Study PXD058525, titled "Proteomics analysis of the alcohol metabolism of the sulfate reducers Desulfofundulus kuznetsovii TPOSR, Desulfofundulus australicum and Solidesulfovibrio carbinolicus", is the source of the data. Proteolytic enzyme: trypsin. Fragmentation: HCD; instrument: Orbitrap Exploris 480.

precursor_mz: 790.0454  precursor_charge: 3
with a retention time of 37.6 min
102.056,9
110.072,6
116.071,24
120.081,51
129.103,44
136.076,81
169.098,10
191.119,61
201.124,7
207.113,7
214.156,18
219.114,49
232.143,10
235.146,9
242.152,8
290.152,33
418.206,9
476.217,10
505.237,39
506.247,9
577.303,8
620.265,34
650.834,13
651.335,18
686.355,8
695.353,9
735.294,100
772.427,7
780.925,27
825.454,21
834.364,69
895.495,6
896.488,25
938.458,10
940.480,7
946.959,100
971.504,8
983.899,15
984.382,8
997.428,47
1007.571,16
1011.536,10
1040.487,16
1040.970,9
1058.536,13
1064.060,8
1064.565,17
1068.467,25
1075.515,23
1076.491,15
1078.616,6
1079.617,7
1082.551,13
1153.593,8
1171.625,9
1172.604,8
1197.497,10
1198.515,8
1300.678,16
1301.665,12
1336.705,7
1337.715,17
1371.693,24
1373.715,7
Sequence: AFAADPRLESLEAYVDDSGEGR
Est. probability: 0.99
Calculated monoisotopic mass: 2367.0979 Da; Explained intensity: 67%; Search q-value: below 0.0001; Source protein: 6-phosphogluconate dehydrogenase (Decarboxylating) (gnd, A0A4P6HNX9); Residues whose order the peaks leave open: A1-F2, A4-D5, P6-E9, G19-E20, G21-R22
Peak identities:
102.056 immonium E
120.081 immonium F
136.076 immonium Y
191.119 a2
201.124 internal SL
219.114 b2
232.143 y2
290.152 b3
418.206 y4
476.217 b5
505.237 y5
577.303 b11-H2O²⁺
620.265 y6
650.834 b12²⁺
651.335 b12²⁺ M+1
686.355 b13²⁺
735.294 y7
834.364 y8
938.458 y17-NH3²⁺
946.959 y17²⁺
971.504 b9
997.428 y9
1058.536 b10
1068.467 y10
1075.515 y20²⁺
1153.593 b11-H2O
1171.625 b11
1197.497 y11
1300.678 b12
1371.693 b13